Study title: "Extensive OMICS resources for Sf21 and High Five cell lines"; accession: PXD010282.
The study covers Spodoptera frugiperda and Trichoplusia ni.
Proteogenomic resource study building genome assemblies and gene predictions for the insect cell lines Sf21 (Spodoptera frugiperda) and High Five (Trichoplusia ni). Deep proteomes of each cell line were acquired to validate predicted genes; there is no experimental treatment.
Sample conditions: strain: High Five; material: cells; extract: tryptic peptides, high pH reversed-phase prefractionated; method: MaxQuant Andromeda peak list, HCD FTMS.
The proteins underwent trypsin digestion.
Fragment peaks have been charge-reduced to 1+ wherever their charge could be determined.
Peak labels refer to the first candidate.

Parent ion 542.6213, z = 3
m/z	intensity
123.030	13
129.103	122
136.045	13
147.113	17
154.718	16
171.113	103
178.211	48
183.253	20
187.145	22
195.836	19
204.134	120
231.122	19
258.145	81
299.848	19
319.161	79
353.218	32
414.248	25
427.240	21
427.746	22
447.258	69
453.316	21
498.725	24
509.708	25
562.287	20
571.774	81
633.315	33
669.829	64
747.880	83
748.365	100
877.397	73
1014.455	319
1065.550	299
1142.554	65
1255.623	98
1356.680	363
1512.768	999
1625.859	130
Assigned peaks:
y1 +K	147.113
y2 +G	204.134
y3 +D	319.161
y4 +K	447.258
y5 +D	562.287
y6 +A	633.315
y8 +ED	877.397
y9 +H	1014.455
y10 +K	1142.554
y10(2+)	571.774
y11 +I	1255.623
y12 +T	1356.680
y14 +GV	1512.768
b2 +IG	171.113
y1-18	129.103
y9-18(2+)	498.725
y12-18(2+)	669.829
y14-18(2+)	747.880
y14-17(2+)	748.365
b4-18	353.218
prec	1625.859
internal GVT	258.145
Best candidate: IGVTIKHEDADKDGK
Probability correct: 99%
Close rivals: n/a
Modified residues: none
Molecular formula: C69H116N20O25
Theoretical neutral mass: 1624.8420 Da
Mass error: +0.0 ppm
Share of listed intensity explained: 84%
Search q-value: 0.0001
Residues whose order the peaks leave open: E8-D9